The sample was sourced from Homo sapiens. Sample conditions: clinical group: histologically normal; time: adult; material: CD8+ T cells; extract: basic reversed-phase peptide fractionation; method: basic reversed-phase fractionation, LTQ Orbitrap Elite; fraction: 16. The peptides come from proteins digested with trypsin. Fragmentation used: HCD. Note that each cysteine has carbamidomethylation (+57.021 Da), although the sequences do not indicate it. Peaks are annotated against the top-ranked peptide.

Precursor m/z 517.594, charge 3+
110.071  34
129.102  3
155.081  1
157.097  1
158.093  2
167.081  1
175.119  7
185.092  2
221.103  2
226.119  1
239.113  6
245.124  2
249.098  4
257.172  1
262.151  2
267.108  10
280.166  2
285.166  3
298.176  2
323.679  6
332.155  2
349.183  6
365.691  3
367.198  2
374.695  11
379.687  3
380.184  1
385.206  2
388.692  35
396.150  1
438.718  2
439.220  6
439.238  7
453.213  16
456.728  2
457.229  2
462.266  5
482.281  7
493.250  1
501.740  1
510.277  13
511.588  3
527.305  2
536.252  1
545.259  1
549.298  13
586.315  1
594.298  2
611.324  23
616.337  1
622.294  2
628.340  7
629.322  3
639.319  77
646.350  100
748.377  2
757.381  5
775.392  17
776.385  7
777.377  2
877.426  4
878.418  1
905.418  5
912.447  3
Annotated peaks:
ion	m/z
y1 +R	175.119
y2 +S	262.151
y3 +S	349.183
y4 +L	462.266
y5 +S	549.298
y6 +P	646.350
y6++	323.679
y7 +E	775.392
y8 +H	912.447
y8++	456.728
b3 +RGA	285.166
b5 +PG	439.238
b6 +A	510.277
b7 +E	639.319
b8 +H	776.385
b8++	388.692
b9 +E	905.418
b9++	453.213
b10++ +P	501.740
b11++ +S	545.259
y1-NH3	158.093
y2-NH3	245.124
y3-NH3	332.155
y6-H2O	628.340
y6-NH3	629.322
y7-H2O	757.381
b6-NH3	493.250
b7-NH3	622.294
b8-H2O++	379.687
b8-NH3++	380.184
b11-H2O++	536.252
a3	257.172
a6	482.281
a7	611.324
a9	877.426
prec-H2O+++	511.588
internal-PG	155.081
internal-PS-CO	157.097
internal-PS-H2O	167.081
internal-PS	185.092
internal-GAP	226.119
internal-EH-CO	239.113
internal-EH-H2O	249.098
internal-EH	267.108
internal-PSL-H2O	280.166
internal-PSL	298.176
internal-PSLS	385.206
internal-EHE	396.150
imm H	110.071
y8++ 13C	457.229
Best hit: RGAPGAEHEPSLSSR
How sure: 0.99
Modified residues: none; Bonds covered: 11 of 14; Protein: BLOC-1-related complex subunit 6 (BORCS6, Q96GS4); Position in protein: 95-109; Species: Homo sapiens; Measured neutral mass: 1549.760 Da